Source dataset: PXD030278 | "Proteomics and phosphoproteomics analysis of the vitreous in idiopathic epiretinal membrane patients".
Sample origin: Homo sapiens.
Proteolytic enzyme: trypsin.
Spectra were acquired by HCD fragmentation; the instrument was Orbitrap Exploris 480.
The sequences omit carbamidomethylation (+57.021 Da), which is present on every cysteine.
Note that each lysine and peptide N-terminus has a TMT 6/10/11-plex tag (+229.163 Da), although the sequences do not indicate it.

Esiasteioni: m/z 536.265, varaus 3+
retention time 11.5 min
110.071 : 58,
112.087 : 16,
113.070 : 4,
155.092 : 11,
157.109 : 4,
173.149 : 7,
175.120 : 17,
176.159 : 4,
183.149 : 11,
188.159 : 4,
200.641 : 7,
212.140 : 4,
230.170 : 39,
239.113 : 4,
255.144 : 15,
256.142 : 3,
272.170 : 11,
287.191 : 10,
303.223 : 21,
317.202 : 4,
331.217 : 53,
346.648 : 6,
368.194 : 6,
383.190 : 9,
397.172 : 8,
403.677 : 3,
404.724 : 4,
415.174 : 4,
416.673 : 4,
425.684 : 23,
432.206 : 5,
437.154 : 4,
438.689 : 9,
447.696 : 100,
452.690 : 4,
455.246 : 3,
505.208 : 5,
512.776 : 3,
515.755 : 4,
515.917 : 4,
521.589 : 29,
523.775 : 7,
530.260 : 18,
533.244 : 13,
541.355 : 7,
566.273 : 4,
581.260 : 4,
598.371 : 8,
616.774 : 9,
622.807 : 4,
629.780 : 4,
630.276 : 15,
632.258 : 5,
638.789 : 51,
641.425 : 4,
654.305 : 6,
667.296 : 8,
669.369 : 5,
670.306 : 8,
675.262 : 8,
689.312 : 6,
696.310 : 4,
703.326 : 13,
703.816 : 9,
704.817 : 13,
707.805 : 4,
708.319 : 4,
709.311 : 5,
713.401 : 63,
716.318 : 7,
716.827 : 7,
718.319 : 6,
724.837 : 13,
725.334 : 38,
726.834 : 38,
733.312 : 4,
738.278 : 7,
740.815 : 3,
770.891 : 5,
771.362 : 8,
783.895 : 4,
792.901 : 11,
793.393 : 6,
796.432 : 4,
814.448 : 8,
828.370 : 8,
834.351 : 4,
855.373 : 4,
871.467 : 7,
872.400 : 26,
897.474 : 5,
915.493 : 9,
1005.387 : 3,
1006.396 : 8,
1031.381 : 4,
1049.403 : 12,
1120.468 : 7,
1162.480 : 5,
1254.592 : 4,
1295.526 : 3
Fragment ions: nothing assigned
Putative peptide: unknown